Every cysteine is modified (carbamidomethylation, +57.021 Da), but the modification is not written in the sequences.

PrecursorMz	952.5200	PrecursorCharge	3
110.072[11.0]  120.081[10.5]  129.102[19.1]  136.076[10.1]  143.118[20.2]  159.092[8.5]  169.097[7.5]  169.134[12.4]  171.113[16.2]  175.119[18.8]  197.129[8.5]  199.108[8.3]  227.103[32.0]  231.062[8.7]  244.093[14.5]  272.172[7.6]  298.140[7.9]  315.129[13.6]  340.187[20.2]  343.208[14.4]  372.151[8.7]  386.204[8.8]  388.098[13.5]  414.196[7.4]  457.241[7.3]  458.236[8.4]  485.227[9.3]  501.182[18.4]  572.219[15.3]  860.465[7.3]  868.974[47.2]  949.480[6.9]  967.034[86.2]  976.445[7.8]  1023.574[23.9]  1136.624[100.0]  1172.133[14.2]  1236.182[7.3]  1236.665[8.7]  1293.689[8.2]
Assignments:
| m/z | ion |
|---|---|
| 175.119 | y1 |
| 868.974 | y18^2 |
| 967.034 | y20^2 |
| 1023.574 | y21^2 |
| 1136.624 | y23^2 |
| 1172.133 | y24^2 |
| 1236.182 | y26^2 |
| 1293.689 | y27^2 |
| 171.113 | b2 |
| 343.208 | y3-18 |
| 860.465 | y18-17^2 |
| 143.118 | a2 |
| 169.097 | internal-AP |
| 169.134 | internal-PV-28 |
| 197.129 | internal-PV |
| 199.108 | internal-PT |
| 227.103 | internal-PE |
| 244.093 | internal-N(deam)GA |
| 298.140 | internal-APE |
| 315.129 | internal-N(deam)GAA |
| 340.187 | internal-PEL |
Potential peptides:
#1 GIVN(deam)GAAPELPVPTGGPAVGAREQALAVSR, probable
PTMs: deamidation on N4
Molecular formula: C124H207N37O40
Precursor error: +2.8 ppm
Matched intensity: 71%
Cleavages seen: 9 of 29
Species: Homo sapiens
Measured neutral mass: 2854.538 Da

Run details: Sample organism: Homo sapiens. Conditions of this sample: material: peripheral blood mononuclear cells; treatment: inflammatory stimulation plus dexamethasone; extract: cytoplasmic proteins. Proteolysis was carried out with trypsin. Fragmentation by HCD.